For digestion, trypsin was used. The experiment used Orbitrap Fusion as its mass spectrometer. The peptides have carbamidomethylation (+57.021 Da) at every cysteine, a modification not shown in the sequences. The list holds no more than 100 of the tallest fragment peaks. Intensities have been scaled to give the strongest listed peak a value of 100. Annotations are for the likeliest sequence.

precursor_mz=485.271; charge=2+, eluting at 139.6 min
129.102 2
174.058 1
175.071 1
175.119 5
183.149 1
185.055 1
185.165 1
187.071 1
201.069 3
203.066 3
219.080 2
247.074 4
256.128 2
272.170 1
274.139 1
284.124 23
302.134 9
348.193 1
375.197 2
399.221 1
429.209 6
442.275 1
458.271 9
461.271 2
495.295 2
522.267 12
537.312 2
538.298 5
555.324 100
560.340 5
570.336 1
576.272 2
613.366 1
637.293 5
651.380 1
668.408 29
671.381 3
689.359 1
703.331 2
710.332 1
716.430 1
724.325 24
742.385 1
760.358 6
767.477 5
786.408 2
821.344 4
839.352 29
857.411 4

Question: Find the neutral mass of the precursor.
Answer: Take the m/z, subtract 1.00728, multiply what remains by 2, and you get 968.527 Da.

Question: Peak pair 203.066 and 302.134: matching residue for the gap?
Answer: Difference 99.068, in line with valine (V) (residue mass 99.068).

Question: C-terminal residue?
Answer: Arginine, R.

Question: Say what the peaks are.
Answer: 175.071 [a_2] | 175.119 [y_1] | 185.055 [b_2-H2O] | 203.066 [b_2] | 274.139 [a_3] | 284.124 [b_3-H2O] | 302.134 [b_3] | 458.271 [y_4] | 537.312 [y_5-H2O] | 538.298 [y_5-NH3] | 555.324 [y_5] | 651.380 [y_6-NH3] | 668.408 [y_6] | 767.477 [y_7]

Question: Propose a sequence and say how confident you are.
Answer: DSVLPPSVR
Certainty: 99%
Not ruled out: none